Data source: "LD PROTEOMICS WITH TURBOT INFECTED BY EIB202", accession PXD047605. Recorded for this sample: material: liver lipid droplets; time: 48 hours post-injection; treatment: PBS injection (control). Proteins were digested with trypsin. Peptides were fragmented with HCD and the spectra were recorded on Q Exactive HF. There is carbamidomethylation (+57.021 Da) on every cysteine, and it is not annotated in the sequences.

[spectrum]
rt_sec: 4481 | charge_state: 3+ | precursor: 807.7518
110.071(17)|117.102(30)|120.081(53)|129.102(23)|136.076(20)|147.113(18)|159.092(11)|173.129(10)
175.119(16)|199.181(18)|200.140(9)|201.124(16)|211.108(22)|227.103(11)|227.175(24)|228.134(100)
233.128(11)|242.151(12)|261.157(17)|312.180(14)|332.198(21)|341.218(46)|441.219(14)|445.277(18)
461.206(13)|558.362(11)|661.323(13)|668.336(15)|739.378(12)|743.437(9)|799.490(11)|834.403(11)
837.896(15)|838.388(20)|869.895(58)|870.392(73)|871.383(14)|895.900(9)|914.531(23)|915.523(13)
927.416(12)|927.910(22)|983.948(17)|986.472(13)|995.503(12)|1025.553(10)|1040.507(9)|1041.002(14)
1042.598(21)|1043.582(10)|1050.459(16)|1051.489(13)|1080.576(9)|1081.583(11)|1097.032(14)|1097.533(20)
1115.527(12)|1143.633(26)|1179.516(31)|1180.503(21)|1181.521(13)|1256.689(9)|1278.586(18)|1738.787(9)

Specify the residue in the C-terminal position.
Lysine, K.

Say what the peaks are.
147.113: y1+ +K; 261.157: y2+ +N; 332.198: y3+ +A; 445.277: y4+ +L; 558.362: y5+ +L; 799.490: y7+ +LQ; 914.531: y8+ +D; 1042.598: y9+ +Q; 1143.633: y10+ +T; 201.124: b2+ +IS; 661.323: b6+; 1278.586: b12+; 129.102: y1-H2O+; 1025.553: y9-NH3+; 173.129: a2+; 461.206: internal PYAE; 136.076: immonium Y

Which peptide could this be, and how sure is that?
ISPYAEMSTGQLTQDLQLLANK
Est. probability: 0.99
Runners-up: none close
Looks chimeric with: VQLLLDPESFVETDM(+15.99)FVEHR (3+, m/z 807.39): 175.119: y1+; 228.134: b2+; 312.180: y2+; 341.218: b3+; 441.219: y3+; 1179.516: y9+; 1738.787: y14+